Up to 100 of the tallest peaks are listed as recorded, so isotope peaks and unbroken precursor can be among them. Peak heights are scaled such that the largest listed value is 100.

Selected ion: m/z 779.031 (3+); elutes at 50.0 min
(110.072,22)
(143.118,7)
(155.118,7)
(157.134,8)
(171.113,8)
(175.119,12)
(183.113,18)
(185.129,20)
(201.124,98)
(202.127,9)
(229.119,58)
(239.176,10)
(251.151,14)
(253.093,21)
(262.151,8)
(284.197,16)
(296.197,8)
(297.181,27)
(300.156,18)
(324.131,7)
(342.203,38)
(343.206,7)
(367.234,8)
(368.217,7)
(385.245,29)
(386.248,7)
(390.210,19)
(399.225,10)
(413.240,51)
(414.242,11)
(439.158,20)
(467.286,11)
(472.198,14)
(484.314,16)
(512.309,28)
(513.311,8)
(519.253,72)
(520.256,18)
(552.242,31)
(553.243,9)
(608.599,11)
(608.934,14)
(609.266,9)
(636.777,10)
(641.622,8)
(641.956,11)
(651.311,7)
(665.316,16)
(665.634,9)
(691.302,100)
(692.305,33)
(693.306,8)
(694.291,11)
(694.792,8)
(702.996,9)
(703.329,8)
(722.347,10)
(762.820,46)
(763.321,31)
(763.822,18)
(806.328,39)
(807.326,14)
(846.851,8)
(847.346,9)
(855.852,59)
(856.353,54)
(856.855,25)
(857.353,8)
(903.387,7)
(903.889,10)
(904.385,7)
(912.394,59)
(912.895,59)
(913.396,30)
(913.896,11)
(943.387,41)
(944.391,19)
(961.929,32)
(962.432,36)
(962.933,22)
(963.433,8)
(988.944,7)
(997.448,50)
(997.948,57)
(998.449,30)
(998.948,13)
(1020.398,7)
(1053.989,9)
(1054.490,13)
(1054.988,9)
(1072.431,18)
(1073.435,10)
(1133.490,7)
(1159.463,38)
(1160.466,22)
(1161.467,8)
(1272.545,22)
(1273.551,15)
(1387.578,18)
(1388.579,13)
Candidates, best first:
- N(deam)LIAVLGEHDLSEHDGDEQSR (99%)
Modified residues: deamidation on N1
Formula: C96H151N29O39
Calculated mass: 2334.0724 Da
Share of listed intensity explained: 87%
Protein match: Coagulation factor VII (F7, P08709)
Location: 263-283
Organism: Homo sapiens
Neutral mass: 2334.071 Da
Identified fragments: 110.072 -> H immonium, 143.118 -> int AV-CO, 157.134 -> int IA-CO, 171.113 -> int AV, 175.119 -> y1, 185.129 -> int IA, 201.124 -> a2, 202.127 -> a2 isotope, 229.119 -> b2, 253.093 -> int HD, 262.151 -> y2, 284.197 -> int IAV, 300.156 -> int LGE, 324.131 -> int GEH, 342.203 -> b3, 343.206 -> b3 isotope, 385.245 -> a4, 386.248 -> a4 isotope, 390.210 -> y3, 399.225 -> int VLGE, 413.240 -> b4, 414.242 -> b4 isotope, 439.158 -> int GEHD, 472.198 -> y8^2+, 484.314 -> a5, 512.309 -> b5, 513.311 -> b5 isotope, 519.253 -> y4, 520.256 -> y4 isotope, 636.777 -> y11^2+, 691.302 -> y6, 692.305 -> y6 isotope, 693.306 -> y6 2nd isotope, 694.291 -> y12^2+, 694.792 -> y12^2+ isotope, 702.996 -> y19^3+, 703.329 -> y19^3+ isotope, 762.820 -> y13^2+, 763.321 -> y13^2+ isotope, 763.822 -> y13^2+ 2nd isotope, 806.328 -> y7, 807.326 -> y7 isotope, 846.851 -> y15-H2O^2+, 847.346 -> y15-H2O^2+ isotope, 855.852 -> y15^2+, 856.353 -> y15^2+ isotope, 856.855 -> y15^2+ 2nd isotope, 857.353 -> y15^2+ 3rd isotope, 903.387 -> y16-H2O^2+, 903.889 -> y16-NH3^2+, 904.385 -> y16-NH3^2+ isotope, 912.394 -> y16^2+, 912.895 -> y16^2+ isotope, 913.396 -> y16^2+ 2nd isotope, 913.896 -> y16^2+ 3rd isotope, 943.387 -> y8, 944.391 -> y8 isotope, 961.929 -> y17^2+, 962.432 -> y17^2+ isotope, 962.933 -> y17^2+ 2nd isotope, 963.433 -> y17^2+ 3rd isotope, 997.448 -> y18^2+, 997.948 -> y18^2+ isotope, 998.449 -> y18^2+ 2nd isotope, 998.948 -> y18^2+ 3rd isotope, 1053.989 -> y19^2+, 1054.490 -> y19^2+ isotope, 1054.988 -> y19^2+ 2nd isotope, 1072.431 -> y9, 1073.435 -> y9 isotope, 1159.463 -> y10, 1160.466 -> y10 isotope, 1161.467 -> y10 2nd isotope, 1272.545 -> y11, 1273.551 -> y11 isotope, 1387.578 -> y12, 1388.579 -> y12 isotope

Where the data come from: Sample source (organism): Homo sapiens. Digestion of the proteins employed trypsin. Tandem mass spectra were obtained by HCD.